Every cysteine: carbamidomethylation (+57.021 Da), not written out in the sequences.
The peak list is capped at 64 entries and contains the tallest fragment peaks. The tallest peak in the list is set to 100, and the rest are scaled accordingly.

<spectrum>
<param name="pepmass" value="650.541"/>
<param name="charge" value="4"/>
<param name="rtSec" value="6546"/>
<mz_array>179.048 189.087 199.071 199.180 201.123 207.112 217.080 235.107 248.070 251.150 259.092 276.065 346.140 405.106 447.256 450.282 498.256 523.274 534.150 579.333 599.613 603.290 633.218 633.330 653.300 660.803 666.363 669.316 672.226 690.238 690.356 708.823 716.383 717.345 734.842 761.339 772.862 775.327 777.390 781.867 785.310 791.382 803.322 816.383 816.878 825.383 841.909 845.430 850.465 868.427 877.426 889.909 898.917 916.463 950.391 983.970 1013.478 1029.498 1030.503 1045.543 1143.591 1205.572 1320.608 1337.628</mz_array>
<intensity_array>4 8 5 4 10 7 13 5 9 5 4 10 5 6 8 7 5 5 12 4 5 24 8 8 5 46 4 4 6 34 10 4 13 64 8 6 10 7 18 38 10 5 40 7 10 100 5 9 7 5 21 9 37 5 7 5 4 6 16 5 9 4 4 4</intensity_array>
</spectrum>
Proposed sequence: N[+0.9840]CEEVGLFSELDCSLEHEFRK - 0.99
Protein's organism: Homo sapiens
Precursor neutral mass: 2598.135 Da
Residues the ladder does not order: N1-C2, S14-L15, H17-E18, F19-K21
Matched peaks:
189.09 int(SE-CO)
199.07 int(SE-H2O)
201.12 int(SL)
207.11 int(FS-CO)
217.08 int(SE)
235.11 int(FS)
248.07 a2
259.09 int(EE)
276.07 b2
405.11 b3
450.28 y3
523.27 y8++
534.15 b4
599.61 y14+++
603.29 y9++
633.22 b5
660.80 y10++
672.23 b6-H2O
690.24 b6
716.38 y5
717.35 y11++
772.86 y12-H2O++
775.33 a7
781.87 y12++
785.31 b7-H2O
803.32 b7
816.38 y13-H2O++
816.88 y13-H2O++ isotope
825.38 y13++
845.43 y6
889.91 y14-H2O++
898.92 y14++
950.39 b8
983.97 y16++
1045.54 y8
1205.57 y9
1320.61 y10

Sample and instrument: Species: Homo sapiens. The sample: strain: U2OS; extract: His10-SUMO-2 conjugate purification (denaturing). The peptides come from proteins digested with trypsin. How were the ions fragmented? By HCD.